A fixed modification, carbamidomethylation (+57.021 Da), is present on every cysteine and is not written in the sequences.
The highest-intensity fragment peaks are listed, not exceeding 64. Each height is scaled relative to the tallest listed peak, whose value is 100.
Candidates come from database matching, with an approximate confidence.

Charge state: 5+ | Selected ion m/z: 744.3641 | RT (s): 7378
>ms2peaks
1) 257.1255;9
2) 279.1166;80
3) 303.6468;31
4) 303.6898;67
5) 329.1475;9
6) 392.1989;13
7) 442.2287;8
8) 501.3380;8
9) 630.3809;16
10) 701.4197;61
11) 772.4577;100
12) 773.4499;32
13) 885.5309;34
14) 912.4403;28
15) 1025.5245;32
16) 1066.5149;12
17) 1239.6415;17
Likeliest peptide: FMLPNAEYLIHQPMGGTGGGTQQSDMAIAAEQLLK, toss-up
Measured neutral mass: 3716.784 Da
Identified fragments:
- int. QQ, 257.13
- b2, 279.12
- int. AEQ, 329.15
- b3, 392.20
- int. AEQL, 442.23
- y4, 501.34
- y5, 630.38
- y6, 701.42
- y7, 772.46
- y8, 885.53

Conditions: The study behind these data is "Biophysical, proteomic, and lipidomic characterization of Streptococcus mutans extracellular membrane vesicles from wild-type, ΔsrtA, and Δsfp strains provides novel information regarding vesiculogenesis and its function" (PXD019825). The specimen is from Streptococcus mutans serotype C. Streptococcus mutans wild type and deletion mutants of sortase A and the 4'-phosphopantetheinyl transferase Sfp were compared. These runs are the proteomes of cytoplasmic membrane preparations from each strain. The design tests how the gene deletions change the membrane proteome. Recorded for this sample: material: cytoplasmic membrane; medium: Terleckyj defined medium; genotype: wild type. The protein sample was treated with trypsin for digestion. The instrument in this experiment was Q Exactive HF.